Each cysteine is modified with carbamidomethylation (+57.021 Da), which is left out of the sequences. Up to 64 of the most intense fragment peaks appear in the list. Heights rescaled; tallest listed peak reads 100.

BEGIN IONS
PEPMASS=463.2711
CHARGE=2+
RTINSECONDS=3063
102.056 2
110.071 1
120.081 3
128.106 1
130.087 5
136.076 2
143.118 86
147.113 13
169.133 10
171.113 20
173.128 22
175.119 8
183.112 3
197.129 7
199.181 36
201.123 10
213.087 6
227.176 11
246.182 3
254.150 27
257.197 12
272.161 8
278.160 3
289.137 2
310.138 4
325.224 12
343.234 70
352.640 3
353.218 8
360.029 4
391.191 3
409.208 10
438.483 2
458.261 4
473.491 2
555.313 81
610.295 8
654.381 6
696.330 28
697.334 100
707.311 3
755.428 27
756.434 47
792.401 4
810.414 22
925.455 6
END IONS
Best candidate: GITVPDPVK (0.99)
PTMs: none | Calculated mass: 924.5280 Da | Share of listed intensity explained: 59% | Backbone bonds with an ion: 7 of 8 | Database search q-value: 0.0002 | Order taken from the database: G1-I2
Labelled peaks: 147.11 (y1) | 246.18 (y2) | 343.23 (y3) | 458.26 (y4) | 555.31 (y5) | 278.16 (y5 2+) | 654.38 (y6) | 755.43 (y7) | 171.11 (b2) | 272.16 (b3) | 130.09 (y1-NH3) | 325.22 (y3-H2O) | 254.15 (b3-H2O) | 353.22 (b4-H2O) | 143.12 (a2) | 169.13 (int VP-CO) | 173.13 (int TV-CO) | 183.11 (int TV-H2O) | 197.13 (int VP) | 201.12 (int TV) | 213.09 (int PD) | 310.14 (int PDP) | 409.21 (int VPDP)

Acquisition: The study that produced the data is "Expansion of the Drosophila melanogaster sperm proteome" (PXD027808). The sample was prepared from Drosophila melanogaster. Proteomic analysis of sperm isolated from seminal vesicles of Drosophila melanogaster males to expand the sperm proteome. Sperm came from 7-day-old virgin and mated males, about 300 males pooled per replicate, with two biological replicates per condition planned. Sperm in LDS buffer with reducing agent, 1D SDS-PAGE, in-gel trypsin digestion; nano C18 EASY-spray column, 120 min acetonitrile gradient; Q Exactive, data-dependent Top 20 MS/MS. Sample details: strain: w1118; material: sperm from seminal vesicles; time: 7 days old; medium: cornmeal medium. Cleavage enzyme: trypsin. Instrument of acquisition: Q Exactive.